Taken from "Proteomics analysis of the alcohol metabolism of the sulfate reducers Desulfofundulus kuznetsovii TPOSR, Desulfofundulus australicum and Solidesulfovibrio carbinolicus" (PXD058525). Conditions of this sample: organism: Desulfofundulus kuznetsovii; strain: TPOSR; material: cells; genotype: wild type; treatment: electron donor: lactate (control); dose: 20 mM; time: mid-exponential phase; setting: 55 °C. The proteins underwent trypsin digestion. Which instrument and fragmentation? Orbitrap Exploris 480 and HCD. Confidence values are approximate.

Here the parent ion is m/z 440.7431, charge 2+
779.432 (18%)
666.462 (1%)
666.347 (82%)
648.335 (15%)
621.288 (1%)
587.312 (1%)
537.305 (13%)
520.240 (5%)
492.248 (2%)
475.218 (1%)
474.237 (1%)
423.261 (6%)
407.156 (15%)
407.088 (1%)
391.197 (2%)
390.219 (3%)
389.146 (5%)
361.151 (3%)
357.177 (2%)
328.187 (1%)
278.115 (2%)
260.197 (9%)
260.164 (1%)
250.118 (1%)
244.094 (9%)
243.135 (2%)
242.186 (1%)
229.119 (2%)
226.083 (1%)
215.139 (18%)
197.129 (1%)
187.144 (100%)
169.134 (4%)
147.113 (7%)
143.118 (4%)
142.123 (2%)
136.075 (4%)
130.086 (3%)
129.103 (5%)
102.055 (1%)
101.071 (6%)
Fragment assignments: 147.113 y1 +K; 260.197 y2 +L; 423.261 y3 +Y; 537.305 y4 +N; 666.347 y5 +E; 779.432 y6 +L; 390.219 y6++; 215.139 b2 +TL; 621.288 b5 +ENY; 129.103 y1-H2O; 130.086 y1-NH3; 242.186 y2-H2O; 648.335 y5-H2O; 197.129 b2-H2O; 187.144 a2; 226.083 internal-EN-H2O; 243.135 internal-LE; 244.094 internal-EN; 250.118 internal-NY-CO; 278.115 internal-NY; 357.177 internal-LEN; 389.146 internal-ENY-H2O; 391.197 internal-NYL; 407.156 internal-ENY; 520.240 internal-LENY; 102.055 immonium E; 136.075 immonium Y
Best match: TLENYLK
Confidence in the match: 99%
Alternatives: nothing close
Modified residues: none
Theoretical neutral mass: 879.4702 Da
Intensity explained: 92%
Backbone bonds with an ion: 6 of 6
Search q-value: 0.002
Protein match: Trigger factor (tig, A0A1M6IYP4)
Position in protein: 329-335
Precursor neutral mass: 879.472 Da
Peptide ends: one end was not made by the enzyme
Order not shown by the fragments: none